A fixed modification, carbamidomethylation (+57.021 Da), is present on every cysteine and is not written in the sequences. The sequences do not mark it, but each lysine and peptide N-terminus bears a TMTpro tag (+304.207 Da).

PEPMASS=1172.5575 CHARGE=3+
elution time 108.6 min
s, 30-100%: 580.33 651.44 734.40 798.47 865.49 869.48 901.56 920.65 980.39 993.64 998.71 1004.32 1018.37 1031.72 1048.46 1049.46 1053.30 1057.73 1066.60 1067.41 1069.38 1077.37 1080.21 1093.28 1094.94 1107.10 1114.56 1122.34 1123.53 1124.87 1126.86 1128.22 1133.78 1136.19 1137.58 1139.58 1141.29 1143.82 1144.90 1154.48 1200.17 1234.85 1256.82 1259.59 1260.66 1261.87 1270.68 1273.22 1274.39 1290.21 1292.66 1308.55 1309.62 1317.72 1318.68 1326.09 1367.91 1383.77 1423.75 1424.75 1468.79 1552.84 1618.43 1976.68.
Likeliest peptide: EEQDIEIMMEGCEYAISNAEAFAEK - 99%
Mods: only the fixed ones
Molecular formula: C138[13C]14H237N31[15N]4O53S3
Theoretical neutral mass: 3514.6439 Da
Bond coverage: 13 of 24
From protein: Exocyst complex component 1 (EXOC1, Q9NV70)
Taxon: Homo sapiens
Fragment ions: y2 (580.33), y3 (651.44), y4 (798.47), y5 (869.48), y6 (998.71), y7 (1069.38), y9 (1270.68), y10 (1383.77), y19^2+ (1234.85), b6 (1048.46), b8 (1292.66), b9 (1423.75), b10 (1552.84), b14^2+ (1031.72), b16^2+ (1123.53), b19^2+ (1259.59), b23^2+ (1468.79), b6 M+1 (1049.46), b9 M+1 (1424.75)

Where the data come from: Organism(s): Homo sapiens. enzyme=trypsin. Peptides were fragmented with CID and the spectra were recorded on Orbitrap Eclipse. Low-resolution MS/MS; allow 0.5 m/z on fragment masses.